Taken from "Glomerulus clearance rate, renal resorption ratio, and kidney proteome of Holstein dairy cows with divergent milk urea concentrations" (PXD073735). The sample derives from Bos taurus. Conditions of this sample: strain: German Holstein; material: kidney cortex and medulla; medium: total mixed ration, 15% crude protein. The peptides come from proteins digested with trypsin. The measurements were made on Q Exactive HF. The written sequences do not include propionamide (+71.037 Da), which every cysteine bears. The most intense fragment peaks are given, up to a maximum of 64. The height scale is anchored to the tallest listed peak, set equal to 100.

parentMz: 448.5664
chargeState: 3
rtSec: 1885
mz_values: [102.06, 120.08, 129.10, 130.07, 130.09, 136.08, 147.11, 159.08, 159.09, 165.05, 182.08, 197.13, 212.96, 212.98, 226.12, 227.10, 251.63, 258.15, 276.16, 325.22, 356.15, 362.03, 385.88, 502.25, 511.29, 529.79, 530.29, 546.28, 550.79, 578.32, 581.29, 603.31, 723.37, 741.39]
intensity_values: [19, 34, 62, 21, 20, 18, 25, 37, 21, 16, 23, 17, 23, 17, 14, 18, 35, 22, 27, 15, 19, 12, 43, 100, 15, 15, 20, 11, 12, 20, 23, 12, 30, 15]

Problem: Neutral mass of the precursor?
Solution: 1342.677 Da, i.e. (m/z − 1.00728) × 3.

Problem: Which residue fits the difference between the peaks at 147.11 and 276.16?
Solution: Taking the difference yields 129.05, in agreement with glutamate (E), residue mass 129.04.

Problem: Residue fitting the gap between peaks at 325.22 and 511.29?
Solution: The gap amounts to 186.07; the matching residue is tryptophan (W) at residue mass 186.08.

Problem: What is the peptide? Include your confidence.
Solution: KPVWETTPEEK
Certainty: 0.99

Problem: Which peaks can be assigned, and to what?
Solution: 147.11 is y1, 276.16 is y2, 502.25 is y4, 251.63 is y4++, 603.31 is y5, 325.22 is b3, 511.29 is b4, 741.39 is b6, 129.10 is y1-H2O, 130.09 is y1-NH3, 258.15 is y2-H2O, 723.37 is b6-H2O, 197.13 is internal PV, 227.10 is internal PE, 356.15 is internal PEE, 102.06 is Imm-E, 159.09 is Imm-W

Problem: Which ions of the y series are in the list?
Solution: y1, y2, y4 and y5.

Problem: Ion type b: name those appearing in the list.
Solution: b3, b4 and b6.